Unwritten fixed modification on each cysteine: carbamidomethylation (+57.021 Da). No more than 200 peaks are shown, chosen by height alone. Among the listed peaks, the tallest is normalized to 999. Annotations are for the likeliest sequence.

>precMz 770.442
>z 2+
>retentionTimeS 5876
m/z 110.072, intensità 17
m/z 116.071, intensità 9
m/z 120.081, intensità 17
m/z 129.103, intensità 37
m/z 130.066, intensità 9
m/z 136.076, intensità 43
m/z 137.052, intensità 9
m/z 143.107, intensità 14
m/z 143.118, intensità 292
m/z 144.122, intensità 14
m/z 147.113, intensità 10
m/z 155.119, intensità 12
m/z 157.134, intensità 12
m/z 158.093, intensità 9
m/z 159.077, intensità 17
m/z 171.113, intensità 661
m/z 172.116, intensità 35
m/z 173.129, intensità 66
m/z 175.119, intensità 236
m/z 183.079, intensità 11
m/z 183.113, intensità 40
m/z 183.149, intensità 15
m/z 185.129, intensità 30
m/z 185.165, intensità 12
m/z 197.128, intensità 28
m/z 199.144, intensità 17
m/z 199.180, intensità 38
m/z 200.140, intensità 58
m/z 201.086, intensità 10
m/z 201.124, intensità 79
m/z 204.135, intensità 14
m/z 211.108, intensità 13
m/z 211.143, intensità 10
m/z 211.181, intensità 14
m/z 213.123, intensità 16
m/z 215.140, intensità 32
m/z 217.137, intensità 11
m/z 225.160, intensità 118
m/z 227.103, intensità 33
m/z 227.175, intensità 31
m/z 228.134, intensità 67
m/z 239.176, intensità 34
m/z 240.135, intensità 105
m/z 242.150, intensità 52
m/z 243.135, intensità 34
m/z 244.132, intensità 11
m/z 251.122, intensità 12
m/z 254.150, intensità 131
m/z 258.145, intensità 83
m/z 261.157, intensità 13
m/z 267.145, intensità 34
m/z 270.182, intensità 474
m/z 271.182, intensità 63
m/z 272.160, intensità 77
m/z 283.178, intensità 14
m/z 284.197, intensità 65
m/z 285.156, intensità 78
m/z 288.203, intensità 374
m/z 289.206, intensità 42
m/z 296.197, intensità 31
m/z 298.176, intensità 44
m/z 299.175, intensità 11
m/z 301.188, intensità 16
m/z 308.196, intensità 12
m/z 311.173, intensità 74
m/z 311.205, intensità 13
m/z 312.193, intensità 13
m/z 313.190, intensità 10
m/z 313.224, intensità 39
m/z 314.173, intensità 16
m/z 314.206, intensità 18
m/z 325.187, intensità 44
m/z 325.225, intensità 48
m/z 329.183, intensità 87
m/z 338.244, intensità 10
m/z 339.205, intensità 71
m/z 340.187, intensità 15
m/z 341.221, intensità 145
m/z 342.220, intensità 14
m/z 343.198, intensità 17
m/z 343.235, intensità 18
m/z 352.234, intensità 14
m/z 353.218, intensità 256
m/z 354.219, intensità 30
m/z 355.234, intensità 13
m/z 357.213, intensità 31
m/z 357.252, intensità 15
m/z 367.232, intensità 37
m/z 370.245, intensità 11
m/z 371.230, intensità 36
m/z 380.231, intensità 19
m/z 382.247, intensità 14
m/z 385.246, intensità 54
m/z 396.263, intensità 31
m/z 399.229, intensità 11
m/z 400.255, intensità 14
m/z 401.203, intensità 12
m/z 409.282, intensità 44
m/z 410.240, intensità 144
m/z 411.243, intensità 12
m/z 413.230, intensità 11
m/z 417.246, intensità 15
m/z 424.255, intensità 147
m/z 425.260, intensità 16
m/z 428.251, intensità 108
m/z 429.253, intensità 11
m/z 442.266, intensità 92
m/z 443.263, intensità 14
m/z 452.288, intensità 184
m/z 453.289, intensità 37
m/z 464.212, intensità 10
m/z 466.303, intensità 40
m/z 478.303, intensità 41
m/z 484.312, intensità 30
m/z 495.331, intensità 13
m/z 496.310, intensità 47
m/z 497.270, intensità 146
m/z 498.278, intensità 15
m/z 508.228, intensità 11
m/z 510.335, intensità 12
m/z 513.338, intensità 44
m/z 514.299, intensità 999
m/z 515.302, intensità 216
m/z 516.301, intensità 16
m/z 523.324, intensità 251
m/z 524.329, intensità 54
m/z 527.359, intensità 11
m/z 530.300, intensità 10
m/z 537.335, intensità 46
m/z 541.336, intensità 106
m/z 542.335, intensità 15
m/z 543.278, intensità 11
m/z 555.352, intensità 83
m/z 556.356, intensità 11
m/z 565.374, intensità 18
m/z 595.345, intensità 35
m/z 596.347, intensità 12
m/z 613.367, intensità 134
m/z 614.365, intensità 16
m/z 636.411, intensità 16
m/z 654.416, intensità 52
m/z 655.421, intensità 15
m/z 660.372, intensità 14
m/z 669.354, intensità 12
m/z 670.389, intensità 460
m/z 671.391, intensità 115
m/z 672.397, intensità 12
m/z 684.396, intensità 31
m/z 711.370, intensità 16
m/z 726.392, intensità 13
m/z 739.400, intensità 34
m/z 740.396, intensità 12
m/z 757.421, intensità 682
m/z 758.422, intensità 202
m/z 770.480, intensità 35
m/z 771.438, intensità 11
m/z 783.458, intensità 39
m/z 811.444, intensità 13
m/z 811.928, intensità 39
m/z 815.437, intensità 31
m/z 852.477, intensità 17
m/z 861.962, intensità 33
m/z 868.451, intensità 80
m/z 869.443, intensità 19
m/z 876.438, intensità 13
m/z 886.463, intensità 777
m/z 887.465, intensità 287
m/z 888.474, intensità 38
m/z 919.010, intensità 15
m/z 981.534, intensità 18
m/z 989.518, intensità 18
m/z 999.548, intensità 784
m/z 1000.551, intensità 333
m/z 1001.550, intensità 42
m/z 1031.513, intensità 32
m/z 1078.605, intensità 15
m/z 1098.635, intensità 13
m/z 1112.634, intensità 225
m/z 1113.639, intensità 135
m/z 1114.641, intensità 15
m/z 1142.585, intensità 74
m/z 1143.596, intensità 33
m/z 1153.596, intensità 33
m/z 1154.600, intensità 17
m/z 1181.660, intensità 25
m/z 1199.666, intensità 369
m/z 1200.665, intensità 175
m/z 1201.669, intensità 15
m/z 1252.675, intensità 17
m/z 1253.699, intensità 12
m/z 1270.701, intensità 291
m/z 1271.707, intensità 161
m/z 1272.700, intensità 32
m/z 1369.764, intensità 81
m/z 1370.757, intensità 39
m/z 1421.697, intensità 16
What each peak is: 175.119 y1 +R, 288.203 y2 +L, 417.246 y3 +E, 514.299 y4 +P, 613.367 y5 +V, 670.389 y6 +G, 757.421 y7 +S, 886.463 y8 +E, 999.548 y9 +L, 1112.634 y10 +L, 1199.666 y11 +S, 1270.701 y12 +A, 1369.764 y13 +V, 171.113 b2 +AV, 270.182 b3 +V, 341.221 b4 +A, 428.251 b5 +S, 541.336 b6 +L, 654.416 b7 +L, 783.458 b8 +E, 1252.675 b13, 158.093 y1-NH3, 497.270 y4-NH3, 868.451 y8-H2O, 869.443 y8-NH3, 981.534 y9-H2O, 1181.660 y11-H2O, 410.240 b5-H2O, 523.324 b6-H2O, 636.411 b7-H2O, 852.477 b9-H2O, 143.118 a2, 313.224 a4, 400.255 a5, 513.338 a6, 159.077 int. AS, 173.129 int. SL-CO, 183.113 int. SL-H2O, 197.128 int. VP, 199.144 int. VV, 199.180 int. LL-CO, 201.124 int. SL, 215.140 int. LE-CO, 227.103 int. PE, 227.175 int. LL, 240.135 int. VAS-H2O, 243.135 int. LE, 254.150 int. GVP, 258.145 int. VAS, 272.160 int. ASL, 296.197 int. SLL-H2O, 314.206 int. SLL, 340.187 int. PEL, 357.213 int. VVAS, 371.230 int. VASL, 385.246 int. ASLL, 144.122 a2 M+1, 172.116 b2 M+1, 271.182 b3 M+1, 289.206 y2 M+1, 411.243 b5-H2O M+1, 429.253 b5 M+1, 498.278 y4-NH3 M+1, 515.302 y4 M+1, 516.301 y4 M+2, 524.329 b6-H2O M+1, 542.335 b6 M+1, 614.365 y5 M+1, 655.421 b7 M+1, 671.391 y6 M+1, 672.397 y6 M+2, 758.422 y7 M+1, 887.465 y8 M+1, 888.474 y8 M+2, 1000.551 y9 M+1, 1001.550 y9 M+2, 1113.639 y10 M+1, 1114.641 y10 M+2, 1200.665 y11 M+1, 1201.669 y11 M+2, 1271.707 y12 M+1, 1272.700 y12 M+2, 1370.757 y13 M+1
Candidate: AVVASLLESGVPELR
Conf.: 0.99
Chemical formula: C68H118N18O22
Calculated monoisotopic mass: 1538.8668 Da
Backbone bonds with an ion: 13 of 14
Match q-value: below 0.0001
Protein match: Shikimate dehydrogenase (NADP(+)) (aroE, A1B5V3)
Protein positions: 145-159
Taxon: Paracoccus denitrificans
Residues the ladder does not order: A1-V2

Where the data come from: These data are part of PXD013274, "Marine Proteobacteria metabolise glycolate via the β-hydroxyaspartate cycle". The sample analysed here came from Paracoccus denitrificans PD1222. Experimental condition: strain: PD1222; material: cells; time: mid-exponential phase; extract: SDS lysate, tryptic peptides (SP3). enzyme=trypsin. Instrument used: Q Exactive.